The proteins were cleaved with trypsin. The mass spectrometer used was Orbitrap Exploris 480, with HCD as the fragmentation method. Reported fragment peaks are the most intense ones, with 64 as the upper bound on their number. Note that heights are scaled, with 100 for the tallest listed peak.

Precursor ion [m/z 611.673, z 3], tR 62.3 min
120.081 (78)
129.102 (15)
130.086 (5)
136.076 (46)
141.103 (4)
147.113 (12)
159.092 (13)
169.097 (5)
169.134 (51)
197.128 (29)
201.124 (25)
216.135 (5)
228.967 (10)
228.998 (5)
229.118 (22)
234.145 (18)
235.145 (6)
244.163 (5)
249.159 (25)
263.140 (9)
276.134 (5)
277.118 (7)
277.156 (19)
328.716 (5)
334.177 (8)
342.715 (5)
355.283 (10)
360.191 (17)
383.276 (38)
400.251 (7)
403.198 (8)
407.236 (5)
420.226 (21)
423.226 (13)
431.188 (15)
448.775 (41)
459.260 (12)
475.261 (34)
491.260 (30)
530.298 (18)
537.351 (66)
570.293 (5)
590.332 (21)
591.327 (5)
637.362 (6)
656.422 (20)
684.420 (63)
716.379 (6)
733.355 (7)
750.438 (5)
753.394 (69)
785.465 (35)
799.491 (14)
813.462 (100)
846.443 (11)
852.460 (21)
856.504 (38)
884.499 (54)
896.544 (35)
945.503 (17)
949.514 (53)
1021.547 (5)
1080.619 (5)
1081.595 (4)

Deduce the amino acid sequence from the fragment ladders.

Converting the precursor at m/z 611.673 (3+) to neutral mass gives 1831.997 Da.

Series: y; read from: C-terminus; start: water plus a proton (19.018):
y1 147.113: +128.095 = K
y2 234.145: +87.032 = S
y3 420.226: +186.081 = W
y4 491.260: +71.034 = A
y5 590.332: +99.072 = V
y6 753.394: +163.062 = Y
y7 852.460: +99.066 = V
y8 949.514: +97.054 = P
Remainder from the last y ion to MH+: 883.49 = a gap (residues unknown)

b series, read from the N-terminus, starting from a proton (1.007):
b ion 383.276: +382.269 = a gap (residues unknown)
b ion 537.351: +154.075 = a gap that fits G + P (order open)
b ion 684.420: +147.069 = F
b ion 813.462: +129.042 = E
b ion 884.499: +71.037 = A
b ion 1080.619: +196.120 = a gap that fits P + V (order open)

The steps fix <382.269><154.075>FEAPVYVAWSK, where a mass stands for residues that they leave open.

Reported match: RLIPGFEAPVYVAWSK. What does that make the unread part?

382.269 Da is RLI, whose residues add up to 382.269.
154.075 Da is PG, whose residues add up to 154.074.
The peptide's calculated mass is 1831.998 Da.

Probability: 99%
Marked peaks:
mz,ion
813.462,b(7)
120.081,imm F
753.394,y(6)
537.351,b(5)
684.420,b(6)
884.499,b(8)
949.514,y(8)
169.134,internal PV-CO
136.076,imm Y
383.276,b(3)
856.504,a(8)
785.465,a(7)
475.261,y(8)++
491.260,y(4)
197.128,internal PV
852.460,y(7)
420.226,y(3)
590.332,y(5)
656.422,a(6)
234.145,y(2)
530.298,internal PVYVA
360.191,internal PVY
129.102,y(1)-H2O
159.092,imm W
459.260,internal PVYV
147.113,y(1)
355.283,a(3)
263.140,internal VY
403.198,y(3)-NH3
334.177,internal YVA
277.118,internal FE
716.379,internal PVYVAW
235.145,internal VY-CO
169.097,internal AP
130.086,y(1)-NH3
407.236,b(7)++
342.715,b(6)++
216.135,y(2)-H2O
1080.619,b(10)
141.103,internal AP-CO